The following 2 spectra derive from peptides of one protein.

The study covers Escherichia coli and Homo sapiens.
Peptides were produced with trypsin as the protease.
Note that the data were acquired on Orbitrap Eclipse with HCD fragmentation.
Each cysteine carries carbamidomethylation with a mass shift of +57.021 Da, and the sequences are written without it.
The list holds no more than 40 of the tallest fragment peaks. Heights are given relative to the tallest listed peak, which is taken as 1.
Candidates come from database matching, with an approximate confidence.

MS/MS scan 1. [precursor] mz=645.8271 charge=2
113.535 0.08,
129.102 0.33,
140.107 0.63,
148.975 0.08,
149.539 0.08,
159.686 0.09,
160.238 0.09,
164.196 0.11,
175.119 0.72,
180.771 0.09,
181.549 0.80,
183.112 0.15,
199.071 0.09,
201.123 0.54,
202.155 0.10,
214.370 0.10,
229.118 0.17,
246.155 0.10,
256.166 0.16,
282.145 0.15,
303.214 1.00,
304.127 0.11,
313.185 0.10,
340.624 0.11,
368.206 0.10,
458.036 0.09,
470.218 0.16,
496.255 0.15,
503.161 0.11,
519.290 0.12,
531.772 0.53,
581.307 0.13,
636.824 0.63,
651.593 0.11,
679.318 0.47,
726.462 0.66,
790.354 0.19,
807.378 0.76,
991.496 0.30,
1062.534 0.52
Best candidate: EVAK[+56.0262]QCTDKR (90%)
Fragment assignments: {"y1": 175.12, "a2": 201.12, "b2": 229.12, "internal AK[+56.0262]": 256.17, "b3-H2O": 282.15, "y2": 303.21, "internal K[+56.0262]Q": 313.19, "y7^2+": 496.26, "y4": 519.29, "y8^2+": 531.77, "y9^2+": 581.31, "parent-H2O^2+": 636.82, "y5": 679.32, "y6-NH3": 790.35, "y6": 807.38, "y7": 991.50, "y8": 1062.53}

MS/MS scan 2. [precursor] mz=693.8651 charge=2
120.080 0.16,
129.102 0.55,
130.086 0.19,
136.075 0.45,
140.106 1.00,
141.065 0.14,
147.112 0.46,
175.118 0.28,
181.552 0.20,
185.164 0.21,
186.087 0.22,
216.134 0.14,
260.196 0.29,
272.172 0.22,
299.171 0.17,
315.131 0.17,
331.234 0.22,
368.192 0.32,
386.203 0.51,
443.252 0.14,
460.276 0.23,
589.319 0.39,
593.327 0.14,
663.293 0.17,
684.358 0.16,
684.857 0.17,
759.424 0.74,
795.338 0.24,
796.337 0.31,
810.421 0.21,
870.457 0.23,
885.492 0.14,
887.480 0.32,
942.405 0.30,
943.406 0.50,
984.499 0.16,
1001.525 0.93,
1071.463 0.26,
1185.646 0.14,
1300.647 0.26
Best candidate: NSK[+56.0262]NQGIEEALK (90%)
Fragment assignments: {"y1-H2O": 129.10, "y1-NH3": 130.09, "y1": 147.11, "internal QG": 186.09, "y2": 260.20, "internal K[+56.0262]N": 299.17, "y3": 331.23, "b3-H2O": 368.19, "b3": 386.20, "y4-NH3": 443.25, "y4": 460.28, "y5": 589.32, "y10^2+": 593.33, "parent-H2O^2+": 684.86, "y7": 759.42, "y8-NH3": 870.46, "y8": 887.48, "y9-NH3": 984.50, "y9": 1001.53, "y10": 1185.65}

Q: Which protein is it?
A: Vinculin (VCL, P18206, Homo sapiens).

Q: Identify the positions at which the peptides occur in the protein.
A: NSKNQGIEEALK (217-228), EVAKQCTDKR (1035-1044).

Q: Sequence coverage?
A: Coverage by residue: 22 of 1134 (2%).